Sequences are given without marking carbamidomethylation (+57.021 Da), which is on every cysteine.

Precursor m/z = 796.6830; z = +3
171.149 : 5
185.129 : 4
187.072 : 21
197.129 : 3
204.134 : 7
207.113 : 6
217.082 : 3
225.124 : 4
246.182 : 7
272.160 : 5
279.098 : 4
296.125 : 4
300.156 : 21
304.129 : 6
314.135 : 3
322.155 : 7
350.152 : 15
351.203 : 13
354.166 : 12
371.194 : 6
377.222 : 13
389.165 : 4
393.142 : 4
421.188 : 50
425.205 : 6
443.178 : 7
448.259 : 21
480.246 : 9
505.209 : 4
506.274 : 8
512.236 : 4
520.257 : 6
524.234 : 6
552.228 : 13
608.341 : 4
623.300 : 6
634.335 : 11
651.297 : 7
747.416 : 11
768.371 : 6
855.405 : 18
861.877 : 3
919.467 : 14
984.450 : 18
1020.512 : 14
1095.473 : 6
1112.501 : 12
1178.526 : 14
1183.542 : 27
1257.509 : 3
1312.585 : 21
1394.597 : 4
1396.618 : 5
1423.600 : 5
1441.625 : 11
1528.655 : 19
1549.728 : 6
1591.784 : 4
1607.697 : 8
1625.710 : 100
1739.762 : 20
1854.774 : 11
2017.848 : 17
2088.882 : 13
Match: GEIAYDNPSEEAQESCKEFGK (prob. 99%)
Mods: only the fixed ones; Elemental formula: C100H150N26O40S; Precursor mass error: +2.0 ppm; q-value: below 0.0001; Observed mass: 2387.027 Da; Order not shown by the fragments: G1-E2, G20-K21
Assigned peaks: internal IA 185.129 | b2 187.072 | y2 204.134 | internal SE 217.082 | a3 272.160 | internal YD 279.098 | internal PSE-H2O 296.125 | b3 300.156 | internal PSE 314.135 | y3 351.203 | b4 371.194 | internal YDN 393.142 | internal PSEE 443.178 | y4 480.246 | internal ESCK 505.209 | y5 608.341 | y6 768.371 | y7 855.405 | y8 984.450 | y9-NH3 1095.473 | y9 1112.501 | y10 1183.542 | y11 1312.585 | y12 1441.625 | y13 1528.655 | y14-H2O 1607.697 | y14 1625.710 | y15 1739.762 | y16 1854.774 | y17 2017.848 | y18 2088.882

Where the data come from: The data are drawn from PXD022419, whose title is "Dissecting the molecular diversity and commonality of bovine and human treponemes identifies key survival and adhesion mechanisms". The sample was digested using trypsin. Which instrument? Q Exactive.